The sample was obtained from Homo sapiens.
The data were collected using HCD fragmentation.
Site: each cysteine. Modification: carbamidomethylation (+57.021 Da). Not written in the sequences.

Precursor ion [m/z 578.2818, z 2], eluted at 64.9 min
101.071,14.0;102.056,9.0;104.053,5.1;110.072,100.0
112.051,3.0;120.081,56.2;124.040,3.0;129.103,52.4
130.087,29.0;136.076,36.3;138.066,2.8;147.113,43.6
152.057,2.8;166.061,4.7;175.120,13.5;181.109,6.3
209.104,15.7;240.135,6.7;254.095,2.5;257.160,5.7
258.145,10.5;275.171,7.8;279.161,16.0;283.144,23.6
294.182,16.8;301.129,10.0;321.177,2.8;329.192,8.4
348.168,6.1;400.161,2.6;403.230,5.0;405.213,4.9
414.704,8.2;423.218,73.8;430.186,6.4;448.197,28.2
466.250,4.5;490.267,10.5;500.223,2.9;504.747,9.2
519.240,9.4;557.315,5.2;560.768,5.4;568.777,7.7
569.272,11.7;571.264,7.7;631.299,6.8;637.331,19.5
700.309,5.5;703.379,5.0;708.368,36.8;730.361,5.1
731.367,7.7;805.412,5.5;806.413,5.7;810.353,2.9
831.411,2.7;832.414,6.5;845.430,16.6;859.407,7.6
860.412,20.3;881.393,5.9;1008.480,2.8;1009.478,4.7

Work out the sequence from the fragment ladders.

The uncharged mass of the precursor at m/z 578.2818 (2+) is 1154.549 Da.

Starting from water plus a proton (19.018), the y series reads from the C-terminus:
y1 147.113: +128.095 = K
y2 275.171: +128.058 = Q
y 403.230: +128.059 = a gap that fits Q, or A + G (order open)
y 490.267: +87.037 = S
y 637.331: +147.064 = F
y 708.368: +71.037 = A
y 845.430: +137.062 = H
y 1008.480: +163.050 = Y
Whole peptide (MH+) minus the last y ion: 147.08 = F

b ions in order from the N-terminus, measured from a proton (1.007):
b 448.197: +447.190 = a gap that this step does not resolve
b 519.240: +71.043 = A
b 810.353: +291.113 = a gap that fits Q + Y (order open)
b 881.393: +71.040 = A
From the last b ion to the whole peptide (MH+, less water): 256.15 = a gap that fits K + Q (order open)

b 810.353 plus y 403.230 differs from the neutral mass plus two protons by 57.02 = G

We match the spectrum to FYHAFSGAQK, calculated mass 1154.551 Da.

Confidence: 99%
Peak identities: 101.07 (imm. Q), 110.07 (imm. H), 120.08 (imm. F), 129.10 (y(1)-H2O), 130.09 (y(1)-NH3), 136.08 (imm. Y), 147.11 (y(1)), 181.11 (HA-CO internal), 209.10 (HA internal), 257.16 (y(2)-H2O), 258.15 (y(2)-NH3), 275.17 (y(2)), 283.14 (a(2)), 301.13 (YH internal), 403.23 (y(4)), 414.70 (y(8)-NH3^2+), 423.22 (y(8)^2+), 430.19 (b(3)-H2O), 448.20 (b(3)), 490.27 (y(5)), 504.75 (y(9)^2+), 519.24 (b(4)), 569.27 (precursor-H2O^2+), 637.33 (y(6)), 708.37 (y(7)), 810.35 (b(7)), 845.43 (y(8)), 881.39 (b(8)), 1008.48 (y(9))